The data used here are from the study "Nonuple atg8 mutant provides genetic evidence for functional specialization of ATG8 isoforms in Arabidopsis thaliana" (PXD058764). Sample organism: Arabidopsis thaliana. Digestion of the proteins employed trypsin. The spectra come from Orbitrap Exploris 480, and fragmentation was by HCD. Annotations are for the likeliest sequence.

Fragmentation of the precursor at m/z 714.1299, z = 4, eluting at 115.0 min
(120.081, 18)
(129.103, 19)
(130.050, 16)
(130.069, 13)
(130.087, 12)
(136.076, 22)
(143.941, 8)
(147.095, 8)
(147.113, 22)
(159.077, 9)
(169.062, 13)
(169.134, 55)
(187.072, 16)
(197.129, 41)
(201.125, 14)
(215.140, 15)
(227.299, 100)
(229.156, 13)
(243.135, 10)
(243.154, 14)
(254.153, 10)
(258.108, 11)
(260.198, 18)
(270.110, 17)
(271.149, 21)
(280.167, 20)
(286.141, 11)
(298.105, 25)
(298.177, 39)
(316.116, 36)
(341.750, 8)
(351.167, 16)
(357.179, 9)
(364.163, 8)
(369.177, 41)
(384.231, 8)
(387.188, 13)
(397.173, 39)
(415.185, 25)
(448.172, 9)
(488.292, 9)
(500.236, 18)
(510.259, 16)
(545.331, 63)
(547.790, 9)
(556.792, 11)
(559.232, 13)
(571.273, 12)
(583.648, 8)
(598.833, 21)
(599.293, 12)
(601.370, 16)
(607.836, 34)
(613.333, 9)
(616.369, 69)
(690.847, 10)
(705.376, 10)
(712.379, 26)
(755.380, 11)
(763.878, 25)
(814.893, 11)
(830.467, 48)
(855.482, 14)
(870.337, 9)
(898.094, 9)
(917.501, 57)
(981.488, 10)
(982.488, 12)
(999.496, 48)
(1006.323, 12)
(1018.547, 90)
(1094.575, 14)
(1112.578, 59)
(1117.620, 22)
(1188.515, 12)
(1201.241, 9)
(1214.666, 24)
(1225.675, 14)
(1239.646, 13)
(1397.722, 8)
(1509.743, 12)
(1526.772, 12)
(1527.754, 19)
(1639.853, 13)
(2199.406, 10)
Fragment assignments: 1018.547 = y10, 616.369 = y6, 545.331 = y5, 917.501 = y9, 169.134 = int(PV-28), 830.467 = y8, 197.129 = int(PV), 397.173 = b4-18, 298.177 = int(PVT), 316.116 = b3, 607.836 = y12(2+), 298.105 = b3-18, 763.878 = b14(2+), 415.185 = b4, 1214.666 = y12, 147.113 = y1, 1117.620 = y11, 136.076 = Imm-Y, 598.833 = y12-18(2+), 280.167 = int(PVT-18), 129.103 = y1-18, 500.236 = int(PVTSD), 260.198 = y2, 510.259 = b5-18, 187.072 = b2, 215.140 = int(EL-28), 855.482 = y17-18(2+), 201.125 = int(VT), 1239.646 = b11, 1639.853 = b15, 387.188 = a4, 169.062 = b2-18, 1526.772 = b14, 1509.743 = b14-17, 130.087 = y1-17, 286.141 = int(GQ[+0.9840]V), 258.108 = int(AGE), 243.135 = int(EL), 690.847 = b13-17(2+), 159.077 = a2, 357.179 = int(VAGE), 1397.722 = b13
Peptide: EGQ[+0.9840]VIGYLHQLGTELPVTSDVAGEVLK [near certain, 99%]
Monoisotopic mass: 2852.4808 Da
Precursor mass error: +3.4 ppm
Cleavages seen: 15 of 26
Neutral mass: 2852.490 Da